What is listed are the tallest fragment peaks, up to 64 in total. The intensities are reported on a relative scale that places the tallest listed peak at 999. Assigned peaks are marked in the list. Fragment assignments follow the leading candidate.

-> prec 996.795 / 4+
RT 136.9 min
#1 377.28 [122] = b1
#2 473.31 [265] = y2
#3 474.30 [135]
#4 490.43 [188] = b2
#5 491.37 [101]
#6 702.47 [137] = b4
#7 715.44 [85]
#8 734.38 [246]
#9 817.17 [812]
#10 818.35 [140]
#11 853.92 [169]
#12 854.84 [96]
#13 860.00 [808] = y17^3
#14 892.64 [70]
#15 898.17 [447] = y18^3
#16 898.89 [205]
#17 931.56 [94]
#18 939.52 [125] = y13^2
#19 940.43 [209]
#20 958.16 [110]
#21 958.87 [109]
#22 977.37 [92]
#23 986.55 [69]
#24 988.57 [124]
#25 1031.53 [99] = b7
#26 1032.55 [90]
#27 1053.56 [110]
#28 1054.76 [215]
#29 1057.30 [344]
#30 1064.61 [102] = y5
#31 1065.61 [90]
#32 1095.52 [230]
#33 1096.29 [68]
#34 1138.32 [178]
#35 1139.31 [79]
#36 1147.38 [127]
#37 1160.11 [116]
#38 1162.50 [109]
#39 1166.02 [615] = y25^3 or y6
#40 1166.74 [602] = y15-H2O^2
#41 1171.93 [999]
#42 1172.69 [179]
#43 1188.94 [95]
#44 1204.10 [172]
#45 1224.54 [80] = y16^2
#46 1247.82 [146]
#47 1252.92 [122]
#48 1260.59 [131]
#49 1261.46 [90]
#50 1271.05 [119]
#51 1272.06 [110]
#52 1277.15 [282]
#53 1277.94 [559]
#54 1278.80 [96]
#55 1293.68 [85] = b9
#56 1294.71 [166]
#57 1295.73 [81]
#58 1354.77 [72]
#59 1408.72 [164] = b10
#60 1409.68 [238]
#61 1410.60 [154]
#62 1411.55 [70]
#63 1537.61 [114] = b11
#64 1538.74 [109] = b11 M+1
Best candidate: [+229.1629]-FIPDDITFDDEPK[+229.1629]DVASEVNLTAYK[+229.1629]PK[+229.1629] (99%)
Monoisotopic mass: 3983.1591 Da; Intensity explained: 32%; Backbone bonds with an ion: 10 of 26; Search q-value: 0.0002; Organism: Homo sapiens; Precursor neutral mass: 3983.151 Da; Order not shown by the fragments: P3-D4, D5-T7, F8-D9, P12-D14, V15-T22, A23-K25, P26-K27

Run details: Sample source (organism): Homo sapiens. The peptides come from proteins digested with trypsin. The measurements used Orbitrap Fusion Lumos as the mass spectrometer and CID for fragmentation. Low-resolution MS/MS; allow 0.5 m/z on fragment masses.